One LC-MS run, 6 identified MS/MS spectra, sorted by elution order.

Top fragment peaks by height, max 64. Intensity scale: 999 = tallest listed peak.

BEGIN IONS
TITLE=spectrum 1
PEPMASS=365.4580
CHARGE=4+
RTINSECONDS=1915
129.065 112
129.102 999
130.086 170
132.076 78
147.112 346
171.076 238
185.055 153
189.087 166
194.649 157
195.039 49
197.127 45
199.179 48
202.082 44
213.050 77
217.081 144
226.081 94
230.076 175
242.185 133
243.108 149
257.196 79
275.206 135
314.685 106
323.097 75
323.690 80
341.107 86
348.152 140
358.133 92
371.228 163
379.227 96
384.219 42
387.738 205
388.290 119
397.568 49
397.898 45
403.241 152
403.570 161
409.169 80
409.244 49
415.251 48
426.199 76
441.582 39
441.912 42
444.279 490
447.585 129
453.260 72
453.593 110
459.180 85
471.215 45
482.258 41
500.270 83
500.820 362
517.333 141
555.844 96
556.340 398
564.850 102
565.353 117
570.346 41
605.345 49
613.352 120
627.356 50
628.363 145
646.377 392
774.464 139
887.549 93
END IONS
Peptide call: TDNQILKEELKK (almost certain)
Modified residues: none; Bonds covered: 11 of 11; From protein: Coiled-coil domain-containing protein 110 (CCDC110, Q8TBZ0); Organism: Homo sapiens; Neutral mass: 1457.803 Da; Residues whose order the peaks leave open: none
Annotation: 129.102: y1-H2O, 130.086: y1-NH3, 147.112: y1, 189.087: a2, 194.649: y3++, 202.082: internal DN-CO, 217.081: b2, 230.076: internal DN, 242.185: internal LK, 243.108: internal NQ, 257.196: y2-H2O, 275.206: y2, 314.685: y5-H2O++, 323.690: y5++, 358.133: internal DNQ, 371.228: internal LKE, 379.227: y6-NH3++, 387.738: y6++, 388.290: y3, 444.279: y7++, 453.260: y11+++, 453.593: y11+++ iso1, 459.180: b4, 471.215: internal DNQI, 500.270: internal LKEE, 500.820: y8++, 517.333: y4, 555.844: y9-H2O++, 556.340: y9-NH3++, 564.850: y9++, 565.353: y9++ iso1, 613.352: y10-NH3++, 628.363: y5-H2O, 646.377: y5, 774.464: y6, 887.549: y7

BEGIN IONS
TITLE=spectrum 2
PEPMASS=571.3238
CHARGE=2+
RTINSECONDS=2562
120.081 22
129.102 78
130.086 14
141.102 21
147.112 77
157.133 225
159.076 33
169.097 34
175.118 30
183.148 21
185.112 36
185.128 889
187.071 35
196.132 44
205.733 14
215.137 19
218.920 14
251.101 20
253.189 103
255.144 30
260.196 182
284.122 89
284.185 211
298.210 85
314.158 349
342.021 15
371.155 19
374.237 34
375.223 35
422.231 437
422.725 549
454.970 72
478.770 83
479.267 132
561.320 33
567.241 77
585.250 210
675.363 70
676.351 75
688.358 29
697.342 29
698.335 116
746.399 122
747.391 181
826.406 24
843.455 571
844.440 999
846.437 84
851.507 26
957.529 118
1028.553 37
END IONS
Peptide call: LALPADSVN[+0.9840]IK (almost certain)
Modified residues: deamidation on N9; Bonds covered: 9 of 10; From protein: Cullin-5 (CUL5, Q93034); Organism: Homo sapiens; Neutral mass: 1140.633 Da; Residues whose order the peaks leave open: S7-V8
Annotation: 129.102: y1-H2O, 130.086: y1-NH3, 141.102: internal PA-CO, 147.112: y1, 157.133: a2, 159.076: internal AD-CO, 169.097: internal PA, 185.128: b2, 187.071: internal AD, 260.196: y2, 284.122: internal PAD, 298.210: b3, 371.155: internal PADS, 375.223: y3, 422.725: y8++, 479.267: y9++, 561.320: y5, 585.250: internal PADSVN[+0.9840], 676.351: y6, 747.391: y7, 844.440: y8, 957.529: y9, 1028.553: y10

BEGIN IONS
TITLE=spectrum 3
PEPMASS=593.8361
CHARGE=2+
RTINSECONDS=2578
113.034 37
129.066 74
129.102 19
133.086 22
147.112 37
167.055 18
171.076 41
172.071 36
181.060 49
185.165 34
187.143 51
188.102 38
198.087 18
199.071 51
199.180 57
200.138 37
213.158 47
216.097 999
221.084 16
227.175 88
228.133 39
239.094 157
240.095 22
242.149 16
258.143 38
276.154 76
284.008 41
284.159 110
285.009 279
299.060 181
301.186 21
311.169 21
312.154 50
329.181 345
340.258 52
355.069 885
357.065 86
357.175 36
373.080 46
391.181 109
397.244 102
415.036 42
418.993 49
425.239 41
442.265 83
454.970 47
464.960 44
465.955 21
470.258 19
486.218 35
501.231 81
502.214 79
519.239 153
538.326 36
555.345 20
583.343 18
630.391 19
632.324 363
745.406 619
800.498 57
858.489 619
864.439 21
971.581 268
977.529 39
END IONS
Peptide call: TNILLIQDEK (almost certain)
Modified residues: none; Bonds covered: 8 of 9; From protein: Coiled-coil domain-containing protein 110 (CCDC110, Q8TBZ0); Organism: Homo sapiens; Neutral mass: 1185.658 Da; Residues whose order the peaks leave open: T1-N2
Annotation: 129.102: y1-H2O, 147.112: y1, 188.102: a2, 198.087: b2-H2O, 199.071: b2-NH3, 199.180: internal IL-CO, 200.138: internal NI-CO, 216.097: b2, 227.175: internal IL, 228.133: internal NI, 242.149: internal IQ, 258.143: y2-H2O, 276.154: y2, 301.186: a3, 311.169: b3-H2O, 312.154: b3-NH3, 329.181: b3, 340.258: internal ILL, 357.175: internal IQD, 391.181: y3, 425.239: b4-NH3, 442.265: b4, 470.258: internal LIQD, 486.218: internal IQDE, 501.231: y4-H2O, 502.214: y4-NH3, 519.239: y4, 538.326: b5-NH3, 555.345: b5, 632.324: y5, 745.406: y6, 858.489: y7, 971.581: y8

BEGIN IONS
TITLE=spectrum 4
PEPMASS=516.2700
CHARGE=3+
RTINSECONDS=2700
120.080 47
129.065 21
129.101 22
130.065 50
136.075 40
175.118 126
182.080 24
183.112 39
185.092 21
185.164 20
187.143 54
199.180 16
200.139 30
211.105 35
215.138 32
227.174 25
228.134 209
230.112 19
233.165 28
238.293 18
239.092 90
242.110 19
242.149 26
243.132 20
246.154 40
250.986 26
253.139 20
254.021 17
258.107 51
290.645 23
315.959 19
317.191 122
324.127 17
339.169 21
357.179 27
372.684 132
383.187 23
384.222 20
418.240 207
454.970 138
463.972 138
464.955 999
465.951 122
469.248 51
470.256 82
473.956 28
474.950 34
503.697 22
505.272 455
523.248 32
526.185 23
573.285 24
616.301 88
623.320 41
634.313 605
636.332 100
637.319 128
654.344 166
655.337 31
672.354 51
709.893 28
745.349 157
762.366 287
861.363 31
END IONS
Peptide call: LNLETTLQESTAAR (highly likely)
Modified residues: none; Bonds covered: 10 of 13; From protein: Coiled-coil domain-containing protein 110 (CCDC110, Q8TBZ0); Organism: Homo sapiens; Neutral mass: 1545.788 Da; Residues whose order the peaks leave open: L1-N2, L3-E4
Annotation: 175.118: y1, 187.143: internal TL-CO, 200.139: a2, 211.105: b2-NH3, 215.138: internal TL, 228.134: b2, 230.112: internal QE-CO, 242.149: internal LQ, 243.132: internal LE, 246.154: y2, 253.139: y5++, 258.107: internal QE, 317.191: y3, 372.684: y7-H2O++, 418.240: y4, 470.256: b4, 505.272: y5, 616.301: y6-H2O, 634.313: y6, 654.344: b6-H2O, 672.354: b6, 745.349: y7-NH3, 762.366: y7

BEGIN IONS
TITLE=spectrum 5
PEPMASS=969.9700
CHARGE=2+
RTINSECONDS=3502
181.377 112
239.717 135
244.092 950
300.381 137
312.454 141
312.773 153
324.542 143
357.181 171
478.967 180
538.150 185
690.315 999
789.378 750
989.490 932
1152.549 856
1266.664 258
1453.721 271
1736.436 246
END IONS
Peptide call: DQLQGMLYSLVGGQGSER with an M+1 precursor (highly likely)
Modified residues: none; Bonds covered: 7 of 17; From protein: Protein sel-1 homolog 3 (SEL1L3, Q68CR1); Organism: Homo sapiens; Neutral mass: 1937.925 Da (M+1 peak); Residues whose order the peaks leave open: D1-Q2, G5-L7, S9-L10, G12-R18
Annotation: 244.092: b2, 357.181: b3, 690.315: y7, 789.378: y8, 989.490: y10, 1152.549: y11, 1453.721: y14

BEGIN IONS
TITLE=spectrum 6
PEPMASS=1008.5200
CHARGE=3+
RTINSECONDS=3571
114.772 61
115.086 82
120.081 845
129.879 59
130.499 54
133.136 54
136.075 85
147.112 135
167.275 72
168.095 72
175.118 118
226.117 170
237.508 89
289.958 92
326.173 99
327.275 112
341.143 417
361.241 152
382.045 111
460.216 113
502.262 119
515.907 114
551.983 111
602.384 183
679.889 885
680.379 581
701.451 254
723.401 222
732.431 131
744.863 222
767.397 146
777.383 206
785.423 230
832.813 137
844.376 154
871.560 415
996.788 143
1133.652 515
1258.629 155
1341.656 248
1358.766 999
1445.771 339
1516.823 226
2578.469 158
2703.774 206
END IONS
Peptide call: ASGSLQQLSLDSATFASPQDFGLVLQTLK with an M+1 precursor (highly likely)
Modified residues: none; Bonds covered: 11 of 28; From protein: Leucine-rich repeat-containing protein 41 (LRRC41, Q15345); Organism: Homo sapiens; Neutral mass: 3022.538 Da (M+1 peak); Residues whose order the peaks leave open: A1-L8, S9-A13, T14-F15, P18-Q19, D20-F21, G22-L23, L25-Q26, T27-L28
Annotation: 120.081: imm F, 147.112: y1, 226.117: internal PQ, 341.143: internal PQD, 361.241: y3, 602.384: y5, 679.889: y12++, 701.451: y6, 723.401: y13++, 767.397: b8-H2O, 785.423: b8, 871.560: y8, 1133.652: y10, 1258.629: b13, 1341.656: b14-H2O, 1358.766: y12, 1445.771: y13, 1516.823: y14

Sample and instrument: The sample was obtained from Homo sapiens. Protein digestion was performed with trypsin. Ion dissociation was performed by HCD.